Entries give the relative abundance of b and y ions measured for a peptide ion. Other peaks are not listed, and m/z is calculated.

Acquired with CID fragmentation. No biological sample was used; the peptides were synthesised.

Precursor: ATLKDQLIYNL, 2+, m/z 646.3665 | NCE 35
246.1448 14 y2
286.1761 1 b3
329.1819 1 b6^2
385.7240 1 b7^2
409.2082 50 y3
414.2711 2 b4
442.2660 8 b8^2
522.2922 14 y4
523.7977 12 b9^2
529.2980 3 b5
560.3240 7 y9^2
580.8192 38 b10^2
610.8479 1 y10^2
635.3763 4 y5
657.3566 3 b6
763.4349 1 y6
770.4407 20 b7
878.4618 3 y7
883.5247 100 b8
1006.5568 3 y8
1046.5880 33 b9
1119.6409 2 y9
1160.6310 1 b10

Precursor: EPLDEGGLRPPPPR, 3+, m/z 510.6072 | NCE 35
175.1190 1 y1
185.1159 1 y3^2
227.1026 1 b2
233.6423 3 y4^2
272.1717 1 y2
282.1686 44 y5^2
340.1867 1 b3
360.2192 19 y6^2
369.2245 2 y3
416.7612 4 y7^2
445.2720 11 y8^2
455.2137 1 b4
466.2773 13 y4
473.7827 100 y9^2
484.2458 1 b9^2
532.7722 1 b10^2
538.3040 32 y10^2
563.3300 42 y5
581.2986 1 b11^2
584.2562 1 b5
595.8174 42 y11^2
641.2777 1 b6
652.3595 12 y12^2
698.2991 1 b7
700.8859 1 y13^2
811.3832 1 b8
832.5152 1 y7
889.5366 1 y8
1075.6007 1 y10

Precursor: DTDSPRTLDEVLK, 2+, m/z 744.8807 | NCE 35
217.0819 1 b2
260.1969 15 y2
332.1089 3 b3
359.2653 11 y3
387.1748 5 b7^2
409.2369 2 y7^2
419.1409 4 b4
443.7169 5 b8^2
487.2875 4 y8^2
488.3079 63 y4
501.2303 4 b9^2
516.1936 4 b5
535.8138 8 y9^2
565.7516 6 b10^2
579.3299 97 y10^2
603.3348 9 y5
615.2858 14 b11^2
636.8433 8 y11^2
672.2947 10 b6
687.3672 100 y12^2
716.4189 38 y6
773.3424 2 b7
817.4666 3 y7
886.4265 10 b8
1001.4534 75 b9
1070.6205 6 y9
1130.4960 45 b10
1157.6525 1 y10
1229.5645 54 b11
1272.6794 2 y11
1342.6486 38 b12
1373.7271 1 y12

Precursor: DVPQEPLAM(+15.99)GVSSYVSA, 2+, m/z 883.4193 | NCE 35
276.1554 2 y3
439.2187 4 y4
440.2140 6 b4
526.2507 5 y5
569.2566 45 b5
613.2828 30 y6
666.3093 2 b6
712.3512 27 y7
769.3727 29 y8
779.3934 23 b7
850.4305 37 b8
916.4081 28 y9
987.4452 30 y10
997.4659 39 b9
1054.4874 3 b10
1100.5293 2 y11
1153.5558 78 b11
1197.5820 100 y12
1240.5878 16 b12
1326.6246 18 y13
1327.6199 17 b13
1454.6832 1 y14
1490.6832 29 b14
1551.7360 1 y15
1589.7516 11 b15

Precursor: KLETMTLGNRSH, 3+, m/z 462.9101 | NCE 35
156.0768 10 y1
186.1181 1 b3^2
200.1086 1 y3^2
242.1863 3 b2
243.1088 6 y2
257.1300 2 y4^2
285.6408 19 y5^2
302.1622 1 b5^2
342.1828 25 y6^2
352.6860 5 b6^2
371.2289 3 b3
392.7067 15 y7^2
399.2099 6 y3
409.2280 1 b7^2
437.7388 2 b8^2
458.2269 2 y8^2
472.2766 3 b4
508.7507 25 y9^2
513.2528 19 y4
570.2743 100 y5
572.8108 7 b10^2
573.2720 50 y10^2
603.3171 14 b5
616.3268 18 b11^2
629.8141 88 y11^2
683.3583 22 y6
704.3647 28 b6
784.4060 10 y7
817.4488 3 b7
874.4703 1 b8
915.4465 2 y8
988.5132 1 b9
1016.4942 2 y9

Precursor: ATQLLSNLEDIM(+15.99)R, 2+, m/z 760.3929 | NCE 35
396.6996 3 y6^2
453.7211 1 y7^2
497.2371 1 y8^2
553.7792 1 y9^2
614.3508 9 b6
679.3079 52 y5
724.8743 1 y12^2
728.3937 10 b7
792.3920 27 y6
841.4778 23 b8
906.4349 42 y7
970.5204 24 b9
993.4670 100 y8
1085.5474 10 b10
1106.5510 40 y9
1198.6313 10 b11
1219.6351 15 y10
1345.6667 7 b12
1347.6937 1 y11

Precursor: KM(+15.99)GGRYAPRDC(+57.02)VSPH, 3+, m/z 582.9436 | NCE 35
167.0832 1 b3^2
220.1186 1 y4^2
253.1295 28 y2
273.6445 1 b5^2
276.1376 1 b2
300.1339 1 y5^2
333.1591 1 b3
340.1616 12 y3
355.1761 1 b6^2
390.1806 1 b4
390.6947 1 b7^2
435.6980 2 y7^2
439.2211 4 b8^2
439.2299 4 y4
484.2244 4 y8^2
517.2716 10 b9^2
519.7429 7 y9^2
546.2817 35 b5
574.7851 31 b10^2
599.2606 19 y5
601.2746 6 y10^2
654.8004 6 b11^2
679.3251 4 y11^2
704.3347 33 b12^2
707.8359 32 y12^2
709.3450 7 b6
714.2875 6 y6
736.3466 23 y13^2
747.8506 100 b13^2
780.3821 3 b7
796.3770 32 b14^2
809.8643 57 y14^2
870.3887 1 y7
877.4349 1 b8
967.4414 2 y8
1033.5360 1 b9
1038.4785 1 y9
1148.5630 1 b10
1201.5419 1 y10
1308.5936 1 b11
1407.6620 1 b12

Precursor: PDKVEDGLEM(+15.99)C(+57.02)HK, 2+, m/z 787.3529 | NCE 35
284.1717 5 y2
341.1819 11 b3
371.1743 3 b7^2
440.2504 23 b4
444.2024 6 y3
503.2101 4 y8^2
565.7554 2 b10^2
569.2930 14 b5
591.2378 15 y4
617.2656 9 y10^2
645.7707 3 b11^2
681.3130 33 y11^2
684.3199 92 b6
714.3001 8 b12^2
720.2803 16 y5
738.8265 15 y12^2
741.3414 9 b7
833.3644 5 y6
854.4254 9 b8
890.3859 100 y7
983.4680 16 b9
1005.4128 25 y8
1130.5034 4 b10
1134.4554 32 y9
1233.5238 12 y10
1290.5341 1 b11
1427.5930 2 b12